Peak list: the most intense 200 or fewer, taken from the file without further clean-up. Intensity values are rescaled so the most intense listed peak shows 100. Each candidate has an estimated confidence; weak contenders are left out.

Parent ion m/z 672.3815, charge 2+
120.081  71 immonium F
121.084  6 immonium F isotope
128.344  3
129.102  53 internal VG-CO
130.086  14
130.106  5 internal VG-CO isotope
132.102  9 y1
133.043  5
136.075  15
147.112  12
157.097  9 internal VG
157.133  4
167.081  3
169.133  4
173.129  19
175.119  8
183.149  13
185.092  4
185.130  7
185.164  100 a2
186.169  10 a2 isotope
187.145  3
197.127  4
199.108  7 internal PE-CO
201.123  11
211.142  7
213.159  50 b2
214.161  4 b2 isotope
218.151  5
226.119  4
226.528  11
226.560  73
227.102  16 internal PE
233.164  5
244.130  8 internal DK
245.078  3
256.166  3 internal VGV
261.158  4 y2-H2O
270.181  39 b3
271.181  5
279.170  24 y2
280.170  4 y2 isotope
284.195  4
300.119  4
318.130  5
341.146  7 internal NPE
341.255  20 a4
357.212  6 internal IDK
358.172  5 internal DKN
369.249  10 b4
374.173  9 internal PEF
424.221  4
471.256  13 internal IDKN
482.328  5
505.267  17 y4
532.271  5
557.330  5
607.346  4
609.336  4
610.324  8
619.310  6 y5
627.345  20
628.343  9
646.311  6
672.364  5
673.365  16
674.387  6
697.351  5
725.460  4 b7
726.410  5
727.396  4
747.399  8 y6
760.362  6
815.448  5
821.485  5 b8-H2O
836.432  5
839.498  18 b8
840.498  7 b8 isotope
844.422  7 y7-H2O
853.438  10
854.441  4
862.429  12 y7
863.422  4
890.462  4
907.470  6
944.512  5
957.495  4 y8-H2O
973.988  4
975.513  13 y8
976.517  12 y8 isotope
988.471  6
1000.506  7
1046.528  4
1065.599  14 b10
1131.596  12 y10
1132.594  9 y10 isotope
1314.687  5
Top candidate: LVGVIDKNPEFI (confidence 0.99)
Chemical formula: C63H102N14O18
Error: -0.9 ppm
Intensity explained: 59%
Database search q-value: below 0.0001
Protein match: Uncharacterized protein (Ferpe_1990, H9UEU5)
Position in protein: 27-38
Neutral mass: 1342.748 Da
Cleavage: one end was not made by the enzyme

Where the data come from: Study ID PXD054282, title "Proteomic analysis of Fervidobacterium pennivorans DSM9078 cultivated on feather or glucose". The specimen is from Fervidobacterium pennivorans DSM 9078. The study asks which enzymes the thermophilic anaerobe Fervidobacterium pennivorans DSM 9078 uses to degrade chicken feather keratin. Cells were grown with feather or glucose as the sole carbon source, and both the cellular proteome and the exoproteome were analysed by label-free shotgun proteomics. The protease here was trypsin. Which instrument? Orbitrap Exploris 480.